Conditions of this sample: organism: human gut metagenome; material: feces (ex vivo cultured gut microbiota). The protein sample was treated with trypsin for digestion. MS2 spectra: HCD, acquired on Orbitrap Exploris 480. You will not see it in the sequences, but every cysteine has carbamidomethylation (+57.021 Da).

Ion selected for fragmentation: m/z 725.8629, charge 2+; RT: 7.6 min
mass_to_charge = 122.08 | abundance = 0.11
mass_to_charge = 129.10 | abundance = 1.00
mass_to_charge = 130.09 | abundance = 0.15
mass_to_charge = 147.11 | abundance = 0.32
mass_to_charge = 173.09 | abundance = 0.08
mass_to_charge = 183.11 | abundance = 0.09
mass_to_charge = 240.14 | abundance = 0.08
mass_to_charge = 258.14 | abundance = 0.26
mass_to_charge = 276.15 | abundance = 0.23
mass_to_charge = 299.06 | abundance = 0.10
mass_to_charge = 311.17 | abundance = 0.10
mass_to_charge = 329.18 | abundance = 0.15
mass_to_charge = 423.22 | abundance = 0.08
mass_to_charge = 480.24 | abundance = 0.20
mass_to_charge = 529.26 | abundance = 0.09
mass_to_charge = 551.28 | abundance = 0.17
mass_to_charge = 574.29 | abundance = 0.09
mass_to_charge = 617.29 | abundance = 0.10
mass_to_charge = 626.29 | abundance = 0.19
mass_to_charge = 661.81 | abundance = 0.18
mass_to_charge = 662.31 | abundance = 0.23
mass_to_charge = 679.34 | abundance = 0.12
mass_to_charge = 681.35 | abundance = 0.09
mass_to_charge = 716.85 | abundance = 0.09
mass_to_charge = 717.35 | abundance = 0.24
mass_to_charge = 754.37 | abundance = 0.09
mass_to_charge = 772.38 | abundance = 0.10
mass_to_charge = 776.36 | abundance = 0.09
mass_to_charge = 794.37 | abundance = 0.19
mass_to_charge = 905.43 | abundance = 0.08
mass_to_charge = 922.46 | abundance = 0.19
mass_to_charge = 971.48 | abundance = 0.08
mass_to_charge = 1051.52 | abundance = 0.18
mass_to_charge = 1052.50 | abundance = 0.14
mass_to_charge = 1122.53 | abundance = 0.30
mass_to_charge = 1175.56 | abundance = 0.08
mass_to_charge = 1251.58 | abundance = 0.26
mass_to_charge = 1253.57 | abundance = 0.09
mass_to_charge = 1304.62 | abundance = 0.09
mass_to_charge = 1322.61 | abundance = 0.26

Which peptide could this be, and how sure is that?
1. KAEAEKDQAGFEK, 99%

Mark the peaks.
147.11 (y(1)) | 276.15 (y(2)) | 423.22 (y(3)) | 480.24 (y(4)) | 551.28 (y(5)) | 679.34 (y(6)) | 794.37 (y(7)) | 922.46 (y(8)) | 1051.52 (y(9)) | 1122.53 (y(10)) | 1251.58 (y(11)) | 626.29 (y(11)^2) | 1322.61 (y(12)) | 661.81 (y(12)^2) | 329.18 (b(3)) | 529.26 (b(5)) | 772.38 (b(7)) | 971.48 (b(9)) | 1175.56 (b(11)) | 1304.62 (b(12)) | 129.10 (y(1)-H2O) | 130.09 (y(1)-NH3) | 258.14 (y(2)-H2O) | 662.31 (y(6)-NH3) | 776.36 (y(7)-H2O) | 905.43 (y(8)-NH3) | 617.29 (y(11)-H2O^2) | 183.11 (b(2)-NH3) | 311.17 (b(3)-H2O) | 754.37 (b(7)-H2O) | 716.85 (prec-H2O^2) | 717.35 (prec-NH3^2)

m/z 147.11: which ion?
Peak m/z 147.11 -> y(1): the last residue (K), charge 1+.

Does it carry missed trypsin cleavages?
The sequence shows 2: after K1 and K6.

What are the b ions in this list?
b3, b5, b7, b9, b11 and b12.

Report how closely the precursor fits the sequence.
m/z (calc) = 725.8623; error = +0.9 ppm.